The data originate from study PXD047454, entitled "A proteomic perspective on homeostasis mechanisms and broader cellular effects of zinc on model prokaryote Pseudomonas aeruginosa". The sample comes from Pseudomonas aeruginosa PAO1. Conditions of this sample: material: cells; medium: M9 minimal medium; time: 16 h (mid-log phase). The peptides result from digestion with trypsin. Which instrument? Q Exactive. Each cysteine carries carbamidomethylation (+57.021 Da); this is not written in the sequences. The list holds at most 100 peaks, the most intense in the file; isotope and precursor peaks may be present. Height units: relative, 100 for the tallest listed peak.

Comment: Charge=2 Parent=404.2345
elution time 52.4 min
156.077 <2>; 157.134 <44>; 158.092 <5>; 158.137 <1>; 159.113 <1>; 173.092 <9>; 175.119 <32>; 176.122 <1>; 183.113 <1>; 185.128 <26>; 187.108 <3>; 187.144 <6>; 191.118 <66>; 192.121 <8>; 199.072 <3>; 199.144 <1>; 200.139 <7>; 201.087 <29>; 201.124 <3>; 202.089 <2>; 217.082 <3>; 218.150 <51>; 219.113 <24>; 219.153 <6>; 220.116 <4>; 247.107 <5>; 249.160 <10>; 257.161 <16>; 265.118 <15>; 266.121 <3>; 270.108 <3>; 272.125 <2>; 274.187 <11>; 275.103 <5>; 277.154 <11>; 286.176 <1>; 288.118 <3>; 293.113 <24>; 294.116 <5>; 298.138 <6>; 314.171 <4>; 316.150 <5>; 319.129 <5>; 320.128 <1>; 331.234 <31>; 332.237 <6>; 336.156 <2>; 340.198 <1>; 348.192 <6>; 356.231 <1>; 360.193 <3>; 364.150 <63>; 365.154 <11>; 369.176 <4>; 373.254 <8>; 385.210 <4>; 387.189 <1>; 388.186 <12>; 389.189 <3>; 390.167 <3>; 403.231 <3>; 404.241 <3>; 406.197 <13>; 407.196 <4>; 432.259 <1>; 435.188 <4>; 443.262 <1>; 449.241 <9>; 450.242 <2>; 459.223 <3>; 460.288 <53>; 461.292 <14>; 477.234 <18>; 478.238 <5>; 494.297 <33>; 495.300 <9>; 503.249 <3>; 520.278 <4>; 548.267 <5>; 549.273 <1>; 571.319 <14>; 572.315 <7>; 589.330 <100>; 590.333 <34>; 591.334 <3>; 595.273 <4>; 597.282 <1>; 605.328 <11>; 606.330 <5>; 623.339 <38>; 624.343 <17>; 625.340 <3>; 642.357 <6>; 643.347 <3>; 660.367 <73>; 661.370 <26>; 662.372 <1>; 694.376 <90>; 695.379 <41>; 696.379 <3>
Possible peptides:
#1 IAEYLAK (near certain, 99%)
Mods: none
Chemical formula: C38H62N8O11
Calculated mass: 806.4538 Da
Precursor error: +0.8 ppm
Explained intensity: 44%
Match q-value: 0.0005
From protein: UDP-2,3-diacetamido-2,3-dideoxy-D-glucuronate 2-epimerase (wbpI, G3XD61)
Protein's organism: Pseudomonas aeruginosa
Observed mass: 806.454 Da
Residues whose order the peaks leave open: A6-K7
Peak assignments:
- y6, 694.38
- int. AEY, 364.15
- y2, 218.15
- a2, 157.13
- y6 13C, 695.38
- y5, 623.34
- y4, 494.30
- y3, 331.23
- b2, 185.13
- b4, 477.23
- y5 13C, 624.34
- int. EYL, 406.20
- int. EYL-H2O, 388.19
- int. AEY 13C, 365.15
- y5-H2O, 605.33
- y4 13C, 495.30
- a4, 449.24
- y2-H2O, 200.14
- int. YLA, 348.19
- y2 13C, 219.15
- y3 13C, 332.24
- y5-H2O 13C, 606.33
- b4 13C, 478.24
- b3, 314.17
- int. EYL 13C, 407.20
- y6 13C2, 696.38
- b6-H2O, 643.35
- int. EYL-H2O 13C, 389.19
- b4-H2O, 459.22
- y2-NH3, 201.12
- a4 13C, 450.24
- a2 13C, 158.14
- a3, 286.18
Probably co-isolated: FAESVVR/2 at m/z 404.22, with y1 175.12, b2 219.11, y2 274.19, y3 373.25, b4 435.19, y4 460.29, y5 589.33, y6 660.37